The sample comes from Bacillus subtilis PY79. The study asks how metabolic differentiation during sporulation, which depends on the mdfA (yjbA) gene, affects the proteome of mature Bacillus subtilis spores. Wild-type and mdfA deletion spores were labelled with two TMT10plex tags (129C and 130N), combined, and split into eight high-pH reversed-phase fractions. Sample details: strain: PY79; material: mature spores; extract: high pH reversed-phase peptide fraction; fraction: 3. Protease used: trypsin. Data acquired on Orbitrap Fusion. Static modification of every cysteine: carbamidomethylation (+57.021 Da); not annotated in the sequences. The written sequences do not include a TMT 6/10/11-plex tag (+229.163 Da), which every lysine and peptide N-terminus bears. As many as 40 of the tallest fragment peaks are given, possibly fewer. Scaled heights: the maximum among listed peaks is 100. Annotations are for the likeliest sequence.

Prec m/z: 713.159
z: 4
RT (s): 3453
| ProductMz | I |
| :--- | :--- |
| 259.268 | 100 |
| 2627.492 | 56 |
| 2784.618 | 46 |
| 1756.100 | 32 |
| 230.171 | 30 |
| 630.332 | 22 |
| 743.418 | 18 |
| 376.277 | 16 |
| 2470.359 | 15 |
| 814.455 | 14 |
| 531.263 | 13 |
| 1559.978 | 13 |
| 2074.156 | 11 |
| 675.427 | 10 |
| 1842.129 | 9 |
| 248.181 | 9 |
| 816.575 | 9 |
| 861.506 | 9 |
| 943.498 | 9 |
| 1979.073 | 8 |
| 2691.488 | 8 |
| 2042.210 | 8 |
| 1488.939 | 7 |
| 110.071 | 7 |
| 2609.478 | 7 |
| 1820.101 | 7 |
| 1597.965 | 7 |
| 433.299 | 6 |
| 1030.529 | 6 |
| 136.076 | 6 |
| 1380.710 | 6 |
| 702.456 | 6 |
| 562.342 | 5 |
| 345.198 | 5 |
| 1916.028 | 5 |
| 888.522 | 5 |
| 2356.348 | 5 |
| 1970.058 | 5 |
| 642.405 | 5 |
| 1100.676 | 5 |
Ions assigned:
| m/z | ion |
|---|---|
| 376.277 | y1 +K |
| 1820.101 | y10 |
| 345.198 | b1 +D |
| 531.263 | b3 +GE |
| 630.332 | b4 +V |
| 743.418 | b5 +L |
| 814.455 | b6 +A |
| 943.498 | b7 +E |
| 1030.529 | b8 +S |
| 1970.058 | b15 |
| 816.575 | y3-CH4SO |
| 1488.939 | y7-CH4SO |
| 1559.978 | y8-CH4SO |
| 1756.100 | y10-CH4SO |
| 230.171 | intact tag |
Likeliest peptide: DGEVLAESPVAAKEDM[+15.9949]KK
Match confidence: 0.99
Molecular formula: C113[13C]16H217N25[15N]4O39S
Share of listed intensity explained: 36%
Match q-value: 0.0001
Taxon: Bacillus subtilis
Precursor neutral mass: 2848.607 Da